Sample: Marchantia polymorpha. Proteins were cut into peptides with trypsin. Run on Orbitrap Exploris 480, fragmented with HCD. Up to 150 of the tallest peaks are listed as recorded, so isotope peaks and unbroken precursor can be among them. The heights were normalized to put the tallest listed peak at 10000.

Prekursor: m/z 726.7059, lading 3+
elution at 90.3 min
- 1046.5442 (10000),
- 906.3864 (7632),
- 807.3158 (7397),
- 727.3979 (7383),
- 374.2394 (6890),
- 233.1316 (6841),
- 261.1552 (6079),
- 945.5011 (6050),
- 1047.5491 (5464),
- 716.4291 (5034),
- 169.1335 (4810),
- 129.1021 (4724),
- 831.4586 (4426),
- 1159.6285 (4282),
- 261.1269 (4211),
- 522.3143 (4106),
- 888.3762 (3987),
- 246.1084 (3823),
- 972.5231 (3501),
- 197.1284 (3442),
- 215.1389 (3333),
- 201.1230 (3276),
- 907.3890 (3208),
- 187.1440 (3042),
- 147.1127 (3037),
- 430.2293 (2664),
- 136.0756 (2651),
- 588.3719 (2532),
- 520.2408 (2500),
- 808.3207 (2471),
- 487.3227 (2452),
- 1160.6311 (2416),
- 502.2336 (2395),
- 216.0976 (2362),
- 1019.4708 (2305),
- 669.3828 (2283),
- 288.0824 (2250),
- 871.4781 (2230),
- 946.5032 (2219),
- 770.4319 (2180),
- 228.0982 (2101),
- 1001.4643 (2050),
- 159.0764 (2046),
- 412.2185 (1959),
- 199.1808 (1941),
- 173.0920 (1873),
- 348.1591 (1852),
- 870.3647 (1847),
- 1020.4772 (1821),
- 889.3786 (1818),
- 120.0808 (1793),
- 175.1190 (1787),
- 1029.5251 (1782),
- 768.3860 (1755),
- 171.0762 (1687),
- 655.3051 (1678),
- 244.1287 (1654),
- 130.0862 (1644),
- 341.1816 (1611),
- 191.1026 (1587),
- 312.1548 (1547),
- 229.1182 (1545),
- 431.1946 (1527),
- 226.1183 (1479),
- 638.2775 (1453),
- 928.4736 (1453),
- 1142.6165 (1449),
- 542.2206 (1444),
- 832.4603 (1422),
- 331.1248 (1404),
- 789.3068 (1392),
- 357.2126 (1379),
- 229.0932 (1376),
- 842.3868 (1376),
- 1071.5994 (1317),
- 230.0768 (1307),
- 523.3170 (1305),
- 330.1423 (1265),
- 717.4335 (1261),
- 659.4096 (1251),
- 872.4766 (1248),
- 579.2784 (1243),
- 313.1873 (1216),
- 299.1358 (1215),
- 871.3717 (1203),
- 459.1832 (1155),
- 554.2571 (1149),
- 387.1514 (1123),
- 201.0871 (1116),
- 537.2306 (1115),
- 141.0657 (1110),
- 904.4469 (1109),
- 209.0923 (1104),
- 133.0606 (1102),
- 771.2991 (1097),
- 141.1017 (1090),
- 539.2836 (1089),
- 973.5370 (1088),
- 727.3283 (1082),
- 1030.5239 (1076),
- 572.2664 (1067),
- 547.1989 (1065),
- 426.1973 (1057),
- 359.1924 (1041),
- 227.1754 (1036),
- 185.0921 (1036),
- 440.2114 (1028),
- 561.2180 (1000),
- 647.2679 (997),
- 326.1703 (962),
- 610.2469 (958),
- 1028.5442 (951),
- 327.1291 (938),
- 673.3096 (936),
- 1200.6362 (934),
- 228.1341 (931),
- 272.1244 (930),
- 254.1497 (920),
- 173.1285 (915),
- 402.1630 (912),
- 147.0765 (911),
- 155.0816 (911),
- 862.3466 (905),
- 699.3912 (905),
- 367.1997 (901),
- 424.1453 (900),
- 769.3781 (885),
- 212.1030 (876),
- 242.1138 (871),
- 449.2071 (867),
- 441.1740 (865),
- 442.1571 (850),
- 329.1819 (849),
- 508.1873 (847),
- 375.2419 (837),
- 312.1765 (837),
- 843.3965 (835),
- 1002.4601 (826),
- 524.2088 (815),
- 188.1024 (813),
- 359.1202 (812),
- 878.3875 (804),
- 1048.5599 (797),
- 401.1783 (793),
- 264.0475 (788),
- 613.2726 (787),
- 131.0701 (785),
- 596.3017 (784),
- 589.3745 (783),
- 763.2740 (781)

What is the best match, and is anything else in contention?
1) M(ox)LSTAN(deam)GDVIITNDGATILNK - 85%

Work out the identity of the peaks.
129.1021 is y1-18; 130.0862 is y1-17; 147.1127 is y1; 155.0816 is internal TA-18; 173.0920 is internal TA; 173.1285 is internal LS-28; 187.1440 is internal IT-28; 188.1024 is internal TN-28; 197.1284 is b2-64; 199.1808 is internal II-28; 201.1230 is internal LS; 215.1389 is internal IT; 216.0976 is internal TN; 227.1754 is internal II; 228.1341 is internal LN; 230.0768 is internal ND; 233.1316 is a2; 244.1287 is y2-17; 261.1269 is b2; 261.1552 is y2; 272.1244 is internal GDV; 288.0824 is internal N(deam)GD; 329.1819 is internal ITN; 331.1248 is internal TND; 348.1591 is b3; 357.2126 is y3-17; 359.1202 is internal AN(deam)GD; 374.2394 is y3; 375.2419 is y3 isotope; 387.1514 is internal N(deam)GDV; 431.1946 is b4-18; 449.2071 is b4; 487.3227 is y4; 502.2336 is b5-18; 520.2408 is b5; 588.3719 is y5; 589.3745 is y5 isotope; 659.4096 is y6; 716.4291 is y7; 717.4335 is y7 isotope; 789.3068 is b8-18; 807.3158 is b8; 808.3207 is b8 isotope; 831.4586 is y8; 832.4603 is y8 isotope; 842.3868 is b9-64; 843.3965 is b9-64 isotope; 878.3875 is a9; 888.3762 is b9-18; 889.3786 is b9-18 isotope; 906.3864 is b9; 907.3890 is b9 isotope; 928.4736 is y9-17; 945.5011 is y9; 946.5032 is y9 isotope; 1001.4643 is b10-18; 1002.4601 is b10-18 isotope; 1019.4708 is b10; 1020.4772 is b10 isotope; 1028.5442 is y10-18; 1029.5251 is y10-17; 1030.5239 is y10-17 isotope; 1046.5442 is y10; 1047.5491 is y10 isotope; 1048.5599 is y10 2nd isotope; 1142.6165 is y11-17; 1159.6285 is y11; 1160.6311 is y11 isotope

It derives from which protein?
T-complex protein 1 subunit delta (AXG93_2891s1650, A0A176WLU2), residues 54 to 74 (shared; other genes: 1).